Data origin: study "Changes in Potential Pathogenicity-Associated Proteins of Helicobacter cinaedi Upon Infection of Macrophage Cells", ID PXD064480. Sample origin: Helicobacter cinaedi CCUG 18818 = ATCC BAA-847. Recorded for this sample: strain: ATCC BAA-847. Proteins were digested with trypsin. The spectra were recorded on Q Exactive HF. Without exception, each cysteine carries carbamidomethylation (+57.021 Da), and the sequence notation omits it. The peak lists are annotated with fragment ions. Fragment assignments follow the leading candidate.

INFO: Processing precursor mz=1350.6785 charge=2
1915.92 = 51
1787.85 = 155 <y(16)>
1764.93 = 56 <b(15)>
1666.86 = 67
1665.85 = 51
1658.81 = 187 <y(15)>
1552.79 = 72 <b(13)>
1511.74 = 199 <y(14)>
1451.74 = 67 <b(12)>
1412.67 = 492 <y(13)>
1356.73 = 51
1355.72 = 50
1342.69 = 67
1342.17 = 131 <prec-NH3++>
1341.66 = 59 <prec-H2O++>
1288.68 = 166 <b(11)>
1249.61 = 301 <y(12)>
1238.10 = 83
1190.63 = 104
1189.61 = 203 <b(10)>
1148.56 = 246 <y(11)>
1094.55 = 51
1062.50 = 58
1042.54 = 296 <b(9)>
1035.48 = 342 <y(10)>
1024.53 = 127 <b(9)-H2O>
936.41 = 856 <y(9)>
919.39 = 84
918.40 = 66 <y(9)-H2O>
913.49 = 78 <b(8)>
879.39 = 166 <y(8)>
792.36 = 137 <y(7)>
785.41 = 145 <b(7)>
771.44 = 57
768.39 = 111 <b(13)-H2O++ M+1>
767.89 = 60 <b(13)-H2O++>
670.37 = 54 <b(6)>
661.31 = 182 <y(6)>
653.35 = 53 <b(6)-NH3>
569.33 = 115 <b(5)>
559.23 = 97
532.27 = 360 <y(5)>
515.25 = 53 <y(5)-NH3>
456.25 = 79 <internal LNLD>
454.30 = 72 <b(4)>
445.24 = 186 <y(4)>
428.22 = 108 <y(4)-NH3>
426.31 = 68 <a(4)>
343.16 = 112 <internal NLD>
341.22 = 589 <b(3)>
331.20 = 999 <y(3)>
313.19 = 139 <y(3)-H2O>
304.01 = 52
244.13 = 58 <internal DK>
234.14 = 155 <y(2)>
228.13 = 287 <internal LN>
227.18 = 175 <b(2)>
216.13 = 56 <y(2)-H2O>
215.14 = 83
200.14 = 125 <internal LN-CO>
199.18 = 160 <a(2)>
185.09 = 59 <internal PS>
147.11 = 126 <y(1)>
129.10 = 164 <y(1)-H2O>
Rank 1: ILNLDTDKEFVYTLVGSMESNPSK
Confidence: confident
Mods: none | Share of listed intensity explained: 90% | Backbone bonds with an ion: 22 of 23 | Protein match: Transcription elongation factor GreA (greA, A0ABN0BBT5) | Protein positions: 92-115 | Taxon: Helicobacter cinaedi | Order not fixed by the main ion series: none